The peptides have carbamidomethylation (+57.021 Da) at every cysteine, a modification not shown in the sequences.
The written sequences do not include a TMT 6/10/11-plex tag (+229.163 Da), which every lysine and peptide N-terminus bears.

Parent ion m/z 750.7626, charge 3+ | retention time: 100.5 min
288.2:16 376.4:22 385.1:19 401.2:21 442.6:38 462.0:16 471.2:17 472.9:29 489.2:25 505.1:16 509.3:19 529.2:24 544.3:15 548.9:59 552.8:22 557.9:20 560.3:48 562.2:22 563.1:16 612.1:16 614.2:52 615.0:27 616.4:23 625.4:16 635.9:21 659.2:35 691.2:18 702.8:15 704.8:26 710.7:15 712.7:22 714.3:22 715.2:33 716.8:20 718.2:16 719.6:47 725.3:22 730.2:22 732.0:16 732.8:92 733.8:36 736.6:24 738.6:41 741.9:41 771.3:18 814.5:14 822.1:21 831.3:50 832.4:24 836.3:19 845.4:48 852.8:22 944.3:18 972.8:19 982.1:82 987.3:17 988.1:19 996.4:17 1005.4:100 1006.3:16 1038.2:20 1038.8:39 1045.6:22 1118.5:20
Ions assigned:
288.2 → y2
401.2 → y3
529.2 → y4
560.3 → y9²⁺
616.4 → y5
710.7 → y12²⁺
718.2 → b4
730.2 → y6
831.3 → b5
832.4 → b5 iso1
845.4 → y7
982.1 → b15²⁺
1005.4 → y8
1006.3 → y8 iso1
1038.8 → b16²⁺
1045.6 → b7
1118.5 → y9
Plausible peptides:
  VLYLLLTSICDNSQLLR, confident
Modified residues: only the fixed ones
Explained intensity: 33%
Backbone bonds with an ion: 12 of 16
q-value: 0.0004
From protein: Nonsense-mediated mRNA decay factor SMG8 (SMG8, Q8ND04)
Protein positions: 148-164

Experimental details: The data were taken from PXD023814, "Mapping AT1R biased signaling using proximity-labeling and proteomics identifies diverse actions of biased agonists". Organism(s): Homo sapiens. Doxycycline-induced AT1R-APEX cells, biotin-phenol/H2O2 labeling, TCA precipitation, streptavidin enrichment, LysC/trypsin on-bead digestion, SL-TMT labeling and pooling, Sep-Pak C18; Orbitrap Fusion / Fusion Lumos LC-MS/MS. Recorded for this sample: material: cells (streptavidin-enriched proximity-labeled proteins); genotype: doxycycline-inducible AT1R-APEX overexpression; extract: biotin-streptavidin enrichment; method: TMT multiplexed labeling, Orbitrap. Proteins were cut into peptides with trypsin. Fragment ions were generated by CID. Fragment m/z values are accurate only to about 0.5.